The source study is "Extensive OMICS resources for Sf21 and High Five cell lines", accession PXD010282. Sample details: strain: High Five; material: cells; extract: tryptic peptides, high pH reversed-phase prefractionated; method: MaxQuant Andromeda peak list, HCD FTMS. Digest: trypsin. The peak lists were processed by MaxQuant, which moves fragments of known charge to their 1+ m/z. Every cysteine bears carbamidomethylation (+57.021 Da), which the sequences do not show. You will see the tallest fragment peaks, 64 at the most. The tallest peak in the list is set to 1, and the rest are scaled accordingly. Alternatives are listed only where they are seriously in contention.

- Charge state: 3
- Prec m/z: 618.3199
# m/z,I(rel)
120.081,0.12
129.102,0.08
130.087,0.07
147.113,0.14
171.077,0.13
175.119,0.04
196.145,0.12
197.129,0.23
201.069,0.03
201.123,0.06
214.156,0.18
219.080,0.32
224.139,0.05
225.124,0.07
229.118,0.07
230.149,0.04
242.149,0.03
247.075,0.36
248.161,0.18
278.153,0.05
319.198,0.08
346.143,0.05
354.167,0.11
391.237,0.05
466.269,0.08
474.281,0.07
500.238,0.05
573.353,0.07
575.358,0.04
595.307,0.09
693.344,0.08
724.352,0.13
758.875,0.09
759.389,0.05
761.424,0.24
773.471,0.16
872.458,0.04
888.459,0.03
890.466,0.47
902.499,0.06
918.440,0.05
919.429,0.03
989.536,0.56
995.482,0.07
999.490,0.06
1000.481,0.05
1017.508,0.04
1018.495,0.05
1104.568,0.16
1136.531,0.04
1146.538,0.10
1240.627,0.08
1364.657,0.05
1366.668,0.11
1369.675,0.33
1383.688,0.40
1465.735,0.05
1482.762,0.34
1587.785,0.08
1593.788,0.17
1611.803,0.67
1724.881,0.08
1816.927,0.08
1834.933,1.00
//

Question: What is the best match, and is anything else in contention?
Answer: QLEVFRENLEEFATK
Assignment confidence: 99%

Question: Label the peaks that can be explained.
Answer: 120.081 = imm. F, 129.102 = y1-H2O, 130.087 = y1-NH3, 147.113 = y1, 201.123 = internal EV-CO, 214.156 = a2, 224.139 = b2-H2O, 225.124 = b2-NH3, 229.118 = internal EV, 230.149 = y2-H2O, 242.149 = b2, 248.161 = y2, 319.198 = y3, 354.167 = b3-NH3, 466.269 = y4, 595.307 = y5, 724.352 = y6, 758.875 = b12-H2O^2, 999.490 = b8-NH3, 1240.627 = b10-H2O, 1366.668 = y11-NH3, 1369.675 = b11-H2O, 1383.688 = y11, 1465.735 = y12-NH3, 1482.762 = y12, 1587.785 = b13-H2O, 1593.788 = y13-H2O, 1611.803 = y13, 1724.881 = y14

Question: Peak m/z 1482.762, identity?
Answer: m/z 1482.762 is labelled y12, which refers to the last 12 residues (VFRENLEEFATK), charge 1+.

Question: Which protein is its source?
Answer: Vacuolar-sorting protein SNF8 (LOC118271229, A0A2H1VNK1, Spodoptera frugiperda), residues 38 to 52 (other genes whose proteins hold it: 1).

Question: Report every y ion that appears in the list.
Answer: y1, y2, y3, y4, y5, y6, y11, y12, y13 and y14.